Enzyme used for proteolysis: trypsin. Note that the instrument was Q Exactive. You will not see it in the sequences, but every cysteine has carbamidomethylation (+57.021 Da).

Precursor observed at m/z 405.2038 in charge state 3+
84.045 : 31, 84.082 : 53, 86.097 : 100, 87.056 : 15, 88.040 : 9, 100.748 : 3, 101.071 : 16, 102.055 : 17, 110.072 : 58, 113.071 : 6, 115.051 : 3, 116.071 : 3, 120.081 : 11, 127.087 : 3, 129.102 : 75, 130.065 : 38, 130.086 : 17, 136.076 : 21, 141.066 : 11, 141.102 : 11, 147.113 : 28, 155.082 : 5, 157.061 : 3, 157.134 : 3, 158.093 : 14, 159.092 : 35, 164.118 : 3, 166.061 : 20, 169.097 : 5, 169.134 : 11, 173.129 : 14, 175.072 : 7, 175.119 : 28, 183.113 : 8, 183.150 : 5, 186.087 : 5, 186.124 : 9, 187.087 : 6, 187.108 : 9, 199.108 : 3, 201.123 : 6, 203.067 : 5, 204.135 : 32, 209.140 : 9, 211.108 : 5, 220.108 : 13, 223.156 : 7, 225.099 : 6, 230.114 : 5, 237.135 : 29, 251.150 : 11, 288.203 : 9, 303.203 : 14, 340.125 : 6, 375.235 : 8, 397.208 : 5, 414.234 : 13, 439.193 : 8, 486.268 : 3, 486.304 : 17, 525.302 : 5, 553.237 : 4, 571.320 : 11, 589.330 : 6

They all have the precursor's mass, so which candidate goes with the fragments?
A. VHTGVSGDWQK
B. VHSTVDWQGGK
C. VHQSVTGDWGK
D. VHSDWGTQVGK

Choice D, VHSDWGTQVGK.

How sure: firm
Assigned peaks: 84.045 (Imm-Q-NH3), 84.082 (Imm-K-NH3), 88.040 (Imm-D), 101.071 (Imm-Q), 110.072 (Imm-H), 129.102 (y1-H2O+), 130.086 (y1-NH3+), 147.113 (y1+), 159.092 (Imm-W), 186.124 (y2-H2O+), 187.108 (y2-NH3+), 204.135 (y2+), 209.140 (a2+), 237.135 (b2+), 303.203 (y3+), 340.125 (internal HSD), 414.234 (y4-NH3+), 439.193 (b4+), 571.320 (y6-H2O+), 589.330 (y6+)